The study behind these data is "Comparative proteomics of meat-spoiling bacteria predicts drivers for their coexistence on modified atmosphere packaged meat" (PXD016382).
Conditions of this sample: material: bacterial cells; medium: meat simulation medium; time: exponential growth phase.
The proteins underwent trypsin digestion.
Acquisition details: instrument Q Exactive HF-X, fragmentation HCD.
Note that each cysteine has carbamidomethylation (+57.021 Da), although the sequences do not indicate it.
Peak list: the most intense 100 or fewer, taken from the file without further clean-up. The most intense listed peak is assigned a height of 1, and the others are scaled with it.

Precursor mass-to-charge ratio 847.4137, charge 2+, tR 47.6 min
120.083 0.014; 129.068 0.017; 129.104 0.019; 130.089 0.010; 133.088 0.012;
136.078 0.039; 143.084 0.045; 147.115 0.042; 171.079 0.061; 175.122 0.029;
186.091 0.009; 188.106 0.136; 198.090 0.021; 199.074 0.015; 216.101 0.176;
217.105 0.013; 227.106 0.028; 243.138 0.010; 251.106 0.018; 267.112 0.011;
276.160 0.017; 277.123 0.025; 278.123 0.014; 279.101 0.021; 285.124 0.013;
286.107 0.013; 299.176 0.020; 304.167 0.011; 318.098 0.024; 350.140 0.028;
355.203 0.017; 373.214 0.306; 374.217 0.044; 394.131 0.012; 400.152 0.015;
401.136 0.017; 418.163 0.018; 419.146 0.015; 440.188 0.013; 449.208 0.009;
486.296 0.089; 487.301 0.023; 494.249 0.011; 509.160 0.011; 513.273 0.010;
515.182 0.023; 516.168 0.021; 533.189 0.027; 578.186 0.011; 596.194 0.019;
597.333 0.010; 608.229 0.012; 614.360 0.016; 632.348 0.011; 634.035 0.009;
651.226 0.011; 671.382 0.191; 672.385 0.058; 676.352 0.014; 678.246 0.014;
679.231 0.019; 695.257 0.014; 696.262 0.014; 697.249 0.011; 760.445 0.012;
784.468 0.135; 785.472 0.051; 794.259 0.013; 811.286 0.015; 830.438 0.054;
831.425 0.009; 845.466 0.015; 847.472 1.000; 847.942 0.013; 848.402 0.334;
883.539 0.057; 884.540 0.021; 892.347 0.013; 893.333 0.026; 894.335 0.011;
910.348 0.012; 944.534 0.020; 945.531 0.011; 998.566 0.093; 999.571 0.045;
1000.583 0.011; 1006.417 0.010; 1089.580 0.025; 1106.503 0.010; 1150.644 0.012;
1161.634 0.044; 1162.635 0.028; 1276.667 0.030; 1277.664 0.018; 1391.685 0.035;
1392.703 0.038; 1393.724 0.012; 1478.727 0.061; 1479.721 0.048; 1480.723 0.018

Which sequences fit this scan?
NTSDDYDVIGQLPEK 99%

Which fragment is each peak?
[(129.104, "y1-H2O+"), (130.089, "y1-NH3+"), (136.078, "imm(Y)"), (147.115, "y1+"), (186.091, "int GQ"), (188.106, "a2+"), (198.090, "b2-H2O+"), (199.074, "b2-NH3+"), (216.101, "b2+"), (217.105, "b2+ isotope"), (227.106, "int PE"), (251.106, "int DY-CO"), (276.160, "y2+"), (279.101, "int DY"), (285.124, "b3-H2O+"), (286.107, "b3-NH3+"), (299.176, "int IGQ"), (318.098, "int SDD"), (355.203, "y3-H2O+"), (373.214, "y3+"), (374.217, "y3+ isotope"), (394.131, "int DDY"), (400.152, "b4-H2O+"), (401.136, "b4-NH3+"), (418.163, "b4+"), (419.146, "int TSDD"), (486.296, "y4+"), (487.301, "y4+ isotope"), (509.160, "int DDYD"), (515.182, "b5-H2O+"), (516.168, "b5-NH3+"), (533.189, "b5+"), (597.333, "y5-NH3+"), (614.360, "y5+"), (671.382, "y6+"), (672.385, "y6+ isotope"), (678.246, "b6-H2O+"), (679.231, "b6-NH3+"), (784.468, "y7+"), (785.472, "y7+ isotope"), (794.259, "b7-NH3+"), (811.286, "b7+"), (883.539, "y8+"), (884.540, "y8+ isotope"), (892.347, "b8-H2O+"), (893.333, "b8-NH3+"), (894.335, "b8-NH3+ isotope"), (910.348, "b8+"), (998.566, "y9+"), (999.571, "y9+ isotope"), (1000.583, "y9+ 2nd isotope"), (1006.417, "b9-NH3+"), (1161.634, "y10+"), (1162.635, "y10+ isotope"), (1276.667, "y11+"), (1277.664, "y11+ isotope"), (1391.685, "y12+"), (1478.727, "y13+"), (1479.721, "y13+ isotope"), (1480.723, "y13+ 2nd isotope")]

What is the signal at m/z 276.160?
m/z 276.160 corresponds to y2+, i.e. the last 2 residues (EK), charge 1+.

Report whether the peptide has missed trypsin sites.
Zero.